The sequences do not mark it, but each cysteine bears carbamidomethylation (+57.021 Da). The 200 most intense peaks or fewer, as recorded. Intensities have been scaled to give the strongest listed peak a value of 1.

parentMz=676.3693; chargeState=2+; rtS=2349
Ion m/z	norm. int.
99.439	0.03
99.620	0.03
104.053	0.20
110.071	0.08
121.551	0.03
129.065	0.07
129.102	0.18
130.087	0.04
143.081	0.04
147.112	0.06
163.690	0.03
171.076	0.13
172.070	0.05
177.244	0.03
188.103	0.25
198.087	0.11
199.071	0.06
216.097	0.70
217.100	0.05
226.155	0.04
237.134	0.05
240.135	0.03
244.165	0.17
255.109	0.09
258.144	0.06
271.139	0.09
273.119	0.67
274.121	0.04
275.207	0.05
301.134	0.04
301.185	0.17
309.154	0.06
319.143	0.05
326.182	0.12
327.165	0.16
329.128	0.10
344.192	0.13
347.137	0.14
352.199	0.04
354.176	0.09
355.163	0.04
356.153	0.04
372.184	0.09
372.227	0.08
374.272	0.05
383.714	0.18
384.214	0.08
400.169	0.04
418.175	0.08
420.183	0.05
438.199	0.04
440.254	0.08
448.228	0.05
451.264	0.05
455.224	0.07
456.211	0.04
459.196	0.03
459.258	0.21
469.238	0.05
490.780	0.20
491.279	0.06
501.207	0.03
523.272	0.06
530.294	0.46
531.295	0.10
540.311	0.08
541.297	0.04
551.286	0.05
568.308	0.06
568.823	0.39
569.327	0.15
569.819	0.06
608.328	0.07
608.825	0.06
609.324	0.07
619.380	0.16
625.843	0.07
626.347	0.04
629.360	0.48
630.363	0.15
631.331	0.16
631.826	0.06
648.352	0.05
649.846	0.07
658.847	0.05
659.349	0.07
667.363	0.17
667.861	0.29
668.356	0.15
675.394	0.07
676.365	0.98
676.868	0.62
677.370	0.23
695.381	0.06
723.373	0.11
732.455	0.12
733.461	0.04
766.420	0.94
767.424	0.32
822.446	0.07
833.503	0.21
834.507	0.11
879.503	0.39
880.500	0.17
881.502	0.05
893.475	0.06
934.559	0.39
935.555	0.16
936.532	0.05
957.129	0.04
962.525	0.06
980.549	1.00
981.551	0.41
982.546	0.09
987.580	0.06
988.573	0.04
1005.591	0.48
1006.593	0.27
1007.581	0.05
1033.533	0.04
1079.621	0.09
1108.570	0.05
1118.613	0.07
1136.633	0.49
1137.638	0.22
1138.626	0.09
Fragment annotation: 147.11 y1+ +K, 244.17 y2+ +P, 301.19 y3+ +G, 372.23 y4+ +A, 459.26 y5+ +S, 530.29 y6+ +A, 629.36 y7+ +V, 766.42 y8+ +H, 383.71 y8++, 879.50 y9+ +L, 440.25 y9++, 980.55 y10+ +T, 490.78 y10++, 1079.62 y11+ +V, 540.31 y11++, 1136.63 y12+ +G, 568.82 y12++, 625.84 y13++ +N, 216.10 b2+ +TN, 273.12 b3+ +G, 372.18 b4+ +V, 723.37 b7+ +TLH, 822.45 b8+ +V, 893.48 b9+ +A, 1108.57 b12+ +SAG, 129.10 y1-H2O+, 130.09 y1-NH3+, 226.16 y2-H2O+, 198.09 b2-H2O+, 199.07 b2-NH3+, 255.11 b3-H2O+, 354.18 b4-H2O+, 355.16 b4-NH3+, 455.22 b5-H2O+, 456.21 b5-NH3+, 568.31 b6-H2O+, 1033.53 b11-H2O+, 188.10 a2+, 344.19 a4+, 695.38 a7+, 667.36 precursor-H2O++, 667.86 precursor-NH3++, 676.37 precursor++, 129.07 int. AG, 172.07 int. NG, 237.13 int. HV, 240.14 int. GVT-H2O, 258.14 int. GVT, 271.14 int. NGV, 352.20 int. TLH, 451.26 int. VTLH, 110.07 immonium H, 217.10 b2+ isotope, 274.12 b3+ isotope, 384.21 y8++ isotope, 491.28 y10++ isotope, 531.30 y6+ isotope, 569.33 y12++ isotope, 626.35 y13++ isotope, 630.36 y7+ isotope, 676.87 precursor++ isotope, 677.37 precursor++ 2nd isotope, 767.42 y8+ isotope, 880.50 y9+ isotope, 881.50 y9+ 2nd isotope, 981.55 y10+ isotope, 982.55 y10+ 2nd isotope, 1137.64 y12+ isotope
Sequence: TNGVTLHVASAGPK
Probability correct: 99%
PTMs: none | Formula: C58H98N18O19 | Explained intensity: 72% | Bonds covered: 13 of 13 | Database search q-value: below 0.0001 | From protein: Hydrolase (BATR1942_01860, A0ABN3Z783) | Position in protein: 11-24 | Species: Bacillus atrophaeus | Precursor neutral mass: 1350.724 Da | Stretches of unproven order: none
Looks chimeric with: NTMATTLSGTVKK [z=2] - 275.21 y2+, 347.14 b3+, 374.27 y3+, 418.18 b4+, 619.38 y6+, 732.46 y7+, 833.50 y8+, 934.56 y9+, 1005.59 y10+

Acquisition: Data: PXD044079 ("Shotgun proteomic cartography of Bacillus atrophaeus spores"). Species: Bacillus atrophaeus ATCC 9372. Spore proteins briefly migrated on SDS-PAGE, excised as a single band, trypsin digested, and analysed by LC-MS/MS on a Q Exactive HF. Sample details: strain: ATCC 9372; material: spores; extract: SDS-PAGE single band, trypsin digest. Digested with trypsin. These spectra were measured on Q Exactive HF.